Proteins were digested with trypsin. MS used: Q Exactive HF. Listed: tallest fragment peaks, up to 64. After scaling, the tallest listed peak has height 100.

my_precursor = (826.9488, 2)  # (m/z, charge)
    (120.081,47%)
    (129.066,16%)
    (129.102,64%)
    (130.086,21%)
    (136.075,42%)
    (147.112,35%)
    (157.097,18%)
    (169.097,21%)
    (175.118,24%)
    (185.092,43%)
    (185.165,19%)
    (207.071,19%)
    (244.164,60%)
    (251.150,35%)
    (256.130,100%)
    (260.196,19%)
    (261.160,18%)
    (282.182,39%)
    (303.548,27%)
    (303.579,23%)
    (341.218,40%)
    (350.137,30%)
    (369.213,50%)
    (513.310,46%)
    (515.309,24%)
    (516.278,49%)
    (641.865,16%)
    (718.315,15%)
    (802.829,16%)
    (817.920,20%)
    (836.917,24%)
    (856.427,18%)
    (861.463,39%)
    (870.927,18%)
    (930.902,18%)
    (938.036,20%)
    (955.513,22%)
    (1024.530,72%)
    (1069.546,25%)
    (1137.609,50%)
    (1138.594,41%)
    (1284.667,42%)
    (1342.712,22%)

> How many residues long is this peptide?
Peptide length = 16 residues.

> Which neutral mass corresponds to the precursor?
Neutral mass = 2 × (m/z − 1.00728) = 1651.883 Da.

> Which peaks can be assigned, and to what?
b3 (256.13) | y10 (1024.53) | y1-H2O (129.10) | y2 (244.16) | b4 (369.21) | y11 (1137.61) | b5 (516.28) | imm(F) (120.08) | b2 (185.09) | imm(Y) (136.08) | y12 (1284.67) | b11 (1138.59) | a4 (341.22) | internal-PAL (282.18) | y9 (861.46) | y1 (147.11) | y5 (515.31) | y1-NH3 (130.09) | internal-PA (169.10) | internal-LF (261.16) | a2 (157.10)

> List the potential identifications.
#1 SPALFIYTSGTTGLPK (99%)

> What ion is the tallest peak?
The peak at m/z 256.130 is assigned to b3, which represents the first 3 residues (SPA), charge 1+.

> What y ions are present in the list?
y1, y2, y5, y9, y10, y11 and y12.

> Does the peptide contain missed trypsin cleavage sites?
Missed cleavages: none.

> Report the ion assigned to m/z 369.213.
The signal at m/z 369.213 is annotated b4: the first 4 residues (SPAL), charge 1+.